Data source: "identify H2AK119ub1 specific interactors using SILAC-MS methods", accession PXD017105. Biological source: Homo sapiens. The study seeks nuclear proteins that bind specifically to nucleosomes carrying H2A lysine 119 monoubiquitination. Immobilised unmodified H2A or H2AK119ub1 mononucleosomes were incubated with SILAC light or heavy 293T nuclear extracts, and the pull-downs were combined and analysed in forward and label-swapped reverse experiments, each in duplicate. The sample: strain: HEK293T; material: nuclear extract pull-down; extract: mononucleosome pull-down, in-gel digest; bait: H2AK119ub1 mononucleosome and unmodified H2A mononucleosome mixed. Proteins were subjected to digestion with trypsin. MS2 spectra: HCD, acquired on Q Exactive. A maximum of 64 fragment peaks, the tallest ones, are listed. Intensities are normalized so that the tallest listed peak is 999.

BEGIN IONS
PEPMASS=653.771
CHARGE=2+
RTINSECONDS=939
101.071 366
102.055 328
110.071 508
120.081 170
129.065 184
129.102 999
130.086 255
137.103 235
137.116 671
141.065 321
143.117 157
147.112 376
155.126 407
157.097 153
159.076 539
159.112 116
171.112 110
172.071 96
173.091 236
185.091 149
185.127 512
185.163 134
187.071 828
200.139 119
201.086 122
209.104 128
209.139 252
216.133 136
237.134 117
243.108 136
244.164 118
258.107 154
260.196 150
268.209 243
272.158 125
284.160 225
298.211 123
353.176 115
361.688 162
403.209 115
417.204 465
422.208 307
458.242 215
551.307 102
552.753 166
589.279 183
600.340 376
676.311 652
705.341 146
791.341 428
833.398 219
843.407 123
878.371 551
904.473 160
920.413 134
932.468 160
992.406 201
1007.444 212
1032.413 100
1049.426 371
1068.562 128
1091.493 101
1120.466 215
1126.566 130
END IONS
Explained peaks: {"185.13": "y1 +R(+10.01)", "298.21": "y2 +L", "458.24": "y3 +C(+57.02)", "589.28": "y4 +M", "676.31": "y5 +S", "791.34": "y6 +D", "878.37": "y7 +S", "992.41": "y8 +N", "1049.43": "y9 +G", "1120.47": "y10 +A", "187.07": "b2 +GE", "258.11": "b3 +A", "1032.41": "y9-17", "159.08": "a2", "243.11": "int. AGN", "102.06": "E immonium"}
Proposed sequence: GEAGNSDSMC(+57.02)LR(+10.01), confident, 99%
Chemical formula: C42[13C]6H81N13[15N]4O21S2; Calculated mass: 1305.5317 Da; Explained intensity: 34%; Cleavages seen: 10 of 11; From protein: Proliferation marker protein Ki-67 (MKI67, P46013); Position in protein: 3190-3201; Measured neutral mass: 1305.527 Da; Residues the ladder does not order: G1-E2